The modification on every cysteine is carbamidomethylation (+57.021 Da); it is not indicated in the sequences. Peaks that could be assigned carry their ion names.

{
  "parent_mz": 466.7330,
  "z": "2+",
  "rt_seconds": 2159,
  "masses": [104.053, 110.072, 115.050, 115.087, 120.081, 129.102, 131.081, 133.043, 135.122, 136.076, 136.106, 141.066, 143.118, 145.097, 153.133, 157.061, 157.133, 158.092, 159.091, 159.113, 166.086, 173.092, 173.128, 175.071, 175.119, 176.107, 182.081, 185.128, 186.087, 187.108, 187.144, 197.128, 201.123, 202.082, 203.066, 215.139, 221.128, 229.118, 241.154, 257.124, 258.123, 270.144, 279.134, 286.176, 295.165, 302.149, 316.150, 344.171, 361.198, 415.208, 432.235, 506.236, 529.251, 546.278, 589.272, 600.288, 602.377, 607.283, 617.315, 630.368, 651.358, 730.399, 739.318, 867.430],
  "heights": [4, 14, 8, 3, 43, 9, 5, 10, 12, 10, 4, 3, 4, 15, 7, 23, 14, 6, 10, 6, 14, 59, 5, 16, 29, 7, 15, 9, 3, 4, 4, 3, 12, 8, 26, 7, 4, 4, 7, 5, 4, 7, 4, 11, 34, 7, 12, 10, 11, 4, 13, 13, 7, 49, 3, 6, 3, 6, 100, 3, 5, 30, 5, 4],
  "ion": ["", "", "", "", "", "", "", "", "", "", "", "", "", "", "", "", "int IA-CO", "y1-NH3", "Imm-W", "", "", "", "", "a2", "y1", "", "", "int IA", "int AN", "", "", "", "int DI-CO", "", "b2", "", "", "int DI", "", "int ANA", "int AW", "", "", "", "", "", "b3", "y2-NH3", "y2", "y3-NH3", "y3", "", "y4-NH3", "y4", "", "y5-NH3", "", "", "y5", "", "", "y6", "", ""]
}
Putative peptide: SDIANAWR, firm
Modified residues: none
Chemical formula: C40H61N13O13
Monoisotopic mass: 931.4512 Da
Bonds covered: 6 of 7
Protein: Alpha-actinin-3 (Actn3, O88990)
Position in protein: 375-382
Specificity: one end was not made by the enzyme

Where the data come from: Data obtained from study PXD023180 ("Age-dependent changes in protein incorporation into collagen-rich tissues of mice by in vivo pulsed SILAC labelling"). Material from Mus musculus was analysed. Experimental condition: treatment: pulsed SILAC heavy lysine diet. Digested with trypsin. Ion dissociation was performed by HCD.